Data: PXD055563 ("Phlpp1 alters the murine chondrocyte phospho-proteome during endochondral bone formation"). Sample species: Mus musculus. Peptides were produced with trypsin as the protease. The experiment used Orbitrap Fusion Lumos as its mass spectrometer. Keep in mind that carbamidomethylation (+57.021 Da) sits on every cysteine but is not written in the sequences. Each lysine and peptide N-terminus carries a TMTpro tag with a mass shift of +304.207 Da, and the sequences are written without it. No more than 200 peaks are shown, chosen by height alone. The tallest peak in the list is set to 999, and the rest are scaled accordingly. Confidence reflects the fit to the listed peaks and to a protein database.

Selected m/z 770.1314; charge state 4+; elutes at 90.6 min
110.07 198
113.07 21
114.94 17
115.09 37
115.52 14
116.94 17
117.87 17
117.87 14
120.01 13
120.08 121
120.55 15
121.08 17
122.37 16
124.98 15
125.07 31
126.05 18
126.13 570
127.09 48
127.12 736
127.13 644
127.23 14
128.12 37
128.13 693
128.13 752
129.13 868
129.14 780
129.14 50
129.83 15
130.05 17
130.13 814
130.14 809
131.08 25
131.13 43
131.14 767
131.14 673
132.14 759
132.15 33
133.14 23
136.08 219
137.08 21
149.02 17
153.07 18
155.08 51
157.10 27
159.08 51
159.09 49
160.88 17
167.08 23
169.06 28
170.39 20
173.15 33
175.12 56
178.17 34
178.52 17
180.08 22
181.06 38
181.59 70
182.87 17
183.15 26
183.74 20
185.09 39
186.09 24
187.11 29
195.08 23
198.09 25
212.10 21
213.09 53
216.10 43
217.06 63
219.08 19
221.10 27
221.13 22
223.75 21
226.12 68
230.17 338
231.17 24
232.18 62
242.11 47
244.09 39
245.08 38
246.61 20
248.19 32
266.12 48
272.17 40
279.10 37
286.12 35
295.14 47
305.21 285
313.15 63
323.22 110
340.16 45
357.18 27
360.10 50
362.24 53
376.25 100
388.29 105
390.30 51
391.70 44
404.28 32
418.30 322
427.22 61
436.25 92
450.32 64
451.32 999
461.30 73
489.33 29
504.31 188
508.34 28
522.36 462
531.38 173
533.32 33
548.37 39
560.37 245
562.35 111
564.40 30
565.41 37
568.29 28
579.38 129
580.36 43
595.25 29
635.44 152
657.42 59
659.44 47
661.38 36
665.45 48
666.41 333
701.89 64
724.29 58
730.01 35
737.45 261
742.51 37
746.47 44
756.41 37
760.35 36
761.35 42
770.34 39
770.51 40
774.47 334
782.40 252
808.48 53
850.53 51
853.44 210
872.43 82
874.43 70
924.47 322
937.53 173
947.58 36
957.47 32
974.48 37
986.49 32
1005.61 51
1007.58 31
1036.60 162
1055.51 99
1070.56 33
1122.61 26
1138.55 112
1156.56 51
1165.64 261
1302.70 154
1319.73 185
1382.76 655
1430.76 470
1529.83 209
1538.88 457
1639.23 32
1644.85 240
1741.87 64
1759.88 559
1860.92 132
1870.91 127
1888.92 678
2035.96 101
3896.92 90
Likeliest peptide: ILQDYVEHQVDDEM[Oxidation]M[Oxidation]SAASQK (prob. 0.99)
Theoretical neutral mass: 3076.4978 Da
Explained intensity: 68%
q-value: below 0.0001
From protein: Asparagine synthetase [glutamine-hydrolyzing] (Asns, Q61024)
Taxon: Mus musculus
Precursor neutral mass: 3076.496 Da
Stretches of unproven order: M15-S16
Peak assignments: 110.07 imm H; 126.13 reporter; 127.12 reporter; 127.13 reporter; 128.12 reporter; 128.13 reporter; 128.13 reporter; 129.13 reporter; 129.14 reporter; 129.14 reporter; 130.13 reporter; 130.14 reporter; 131.08 internal SA-CO; 131.13 reporter; 131.14 reporter; 131.14 reporter; 132.14 reporter; 132.15 reporter; 133.14 reporter; 136.08 imm Y; 137.08 imm Y isotope; 159.08 internal SA; 198.09 internal SQ-H2O; 216.10 internal SQ; 244.09 internal QD; 245.08 internal DE; 266.12 internal HQ; 279.10 internal DY; 305.21 intact tag; 357.18 internal LQD; 360.10 internal DDE; 390.30 a1; 418.30 b1; 451.32 y1; 531.38 b2; 562.35 y2-NH3; 579.38 y2; 659.44 b3; 666.41 y3; 737.45 y4; 746.47 a4; 756.41 b10-H2O 2+; 774.47 b4; 808.48 y5; 937.53 b5; 1036.60 b6; 1165.64 b7; 1302.70 b8; 1430.76 b9; 1529.83 b10; 1644.85 b11; 1741.87 b12-H2O; 1759.88 b12; 1860.92 a13; 1870.91 b13-H2O; 1888.92 b13; 2035.96 b14
Looks chimeric with: AQYDAAMTFGPSQIAK, charge 3, m/z 769.75; its peaks: 504.31 b2; 522.36 y2; 635.44 y3; 782.40 b4; 850.53 y5; 853.44 b5; 924.47 b6; 947.58 y6; 1055.51 b7; 1156.56 b8